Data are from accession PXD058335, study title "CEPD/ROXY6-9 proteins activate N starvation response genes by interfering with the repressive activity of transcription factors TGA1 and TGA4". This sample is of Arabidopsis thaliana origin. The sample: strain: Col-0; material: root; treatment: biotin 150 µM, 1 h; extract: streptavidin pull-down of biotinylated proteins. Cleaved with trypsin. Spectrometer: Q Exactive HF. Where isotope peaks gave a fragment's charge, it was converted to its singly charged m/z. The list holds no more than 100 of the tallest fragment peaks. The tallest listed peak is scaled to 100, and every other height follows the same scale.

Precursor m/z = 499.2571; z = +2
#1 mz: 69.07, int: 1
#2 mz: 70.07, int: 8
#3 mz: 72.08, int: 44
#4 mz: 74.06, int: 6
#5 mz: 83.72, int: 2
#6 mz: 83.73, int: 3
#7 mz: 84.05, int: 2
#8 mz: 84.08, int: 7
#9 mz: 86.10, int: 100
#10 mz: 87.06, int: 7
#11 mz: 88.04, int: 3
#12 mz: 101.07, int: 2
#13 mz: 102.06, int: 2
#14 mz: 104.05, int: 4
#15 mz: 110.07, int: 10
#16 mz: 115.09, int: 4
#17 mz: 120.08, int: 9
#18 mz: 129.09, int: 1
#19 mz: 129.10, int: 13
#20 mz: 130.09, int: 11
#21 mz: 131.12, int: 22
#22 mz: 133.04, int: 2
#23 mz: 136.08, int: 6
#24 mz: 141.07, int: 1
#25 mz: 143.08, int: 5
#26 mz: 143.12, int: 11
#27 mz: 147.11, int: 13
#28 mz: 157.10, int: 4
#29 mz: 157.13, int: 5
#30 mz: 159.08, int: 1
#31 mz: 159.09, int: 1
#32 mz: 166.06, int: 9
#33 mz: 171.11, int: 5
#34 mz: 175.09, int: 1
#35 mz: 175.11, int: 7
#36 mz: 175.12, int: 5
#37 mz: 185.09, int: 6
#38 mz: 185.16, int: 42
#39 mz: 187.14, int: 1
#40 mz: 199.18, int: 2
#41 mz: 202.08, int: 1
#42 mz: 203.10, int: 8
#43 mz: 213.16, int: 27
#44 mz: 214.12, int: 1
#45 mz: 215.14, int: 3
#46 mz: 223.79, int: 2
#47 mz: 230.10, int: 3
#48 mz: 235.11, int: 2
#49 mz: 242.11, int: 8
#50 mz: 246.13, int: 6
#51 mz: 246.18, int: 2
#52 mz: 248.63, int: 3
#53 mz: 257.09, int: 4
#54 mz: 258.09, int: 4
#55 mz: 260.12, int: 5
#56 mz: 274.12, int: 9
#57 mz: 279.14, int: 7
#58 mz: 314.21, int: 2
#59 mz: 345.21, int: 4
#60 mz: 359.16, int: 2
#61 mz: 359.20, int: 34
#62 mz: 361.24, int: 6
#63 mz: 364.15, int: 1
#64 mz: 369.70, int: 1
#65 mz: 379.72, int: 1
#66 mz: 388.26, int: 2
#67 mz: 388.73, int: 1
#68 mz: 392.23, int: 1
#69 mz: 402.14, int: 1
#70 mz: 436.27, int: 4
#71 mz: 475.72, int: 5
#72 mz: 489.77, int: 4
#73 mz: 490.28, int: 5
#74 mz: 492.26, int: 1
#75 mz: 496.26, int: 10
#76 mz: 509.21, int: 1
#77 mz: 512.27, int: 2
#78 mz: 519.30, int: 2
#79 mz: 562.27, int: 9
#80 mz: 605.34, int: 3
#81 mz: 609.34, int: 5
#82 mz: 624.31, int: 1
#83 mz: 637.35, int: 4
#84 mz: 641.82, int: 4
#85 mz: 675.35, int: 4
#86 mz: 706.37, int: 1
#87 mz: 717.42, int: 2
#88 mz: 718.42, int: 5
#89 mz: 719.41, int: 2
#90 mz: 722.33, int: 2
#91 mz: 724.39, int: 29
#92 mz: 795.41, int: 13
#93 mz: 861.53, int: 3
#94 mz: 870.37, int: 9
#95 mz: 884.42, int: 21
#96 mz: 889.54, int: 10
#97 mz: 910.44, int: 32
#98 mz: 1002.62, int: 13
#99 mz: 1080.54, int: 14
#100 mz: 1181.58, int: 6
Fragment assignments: 147.11 is y1, 361.24 is y3, 490.28 is y4, 637.35 is y5, 724.39 is y6, 884.42 is y7, 274.12 is b2, 129.10 is y1-H2O, 130.09 is y1-NH3, 706.37 is y6-H2O, 246.13 is a2, 364.15 is internal-SFE, 74.06 is T immonium, 84.05 is E-H2O immonium, 84.08 is K-NH3 immonium, 86.10 is L/I immonium, 102.06 is E immonium, 120.08 is F immonium, 133.04 is C(cam) immonium
Hits: {"LC(cam)SFETLK": "99%"}
Precursor mass error: +4.6 ppm; Intensity explained: 32%; Bond coverage: 6 of 7; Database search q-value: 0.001; Measured neutral mass: 996.500 Da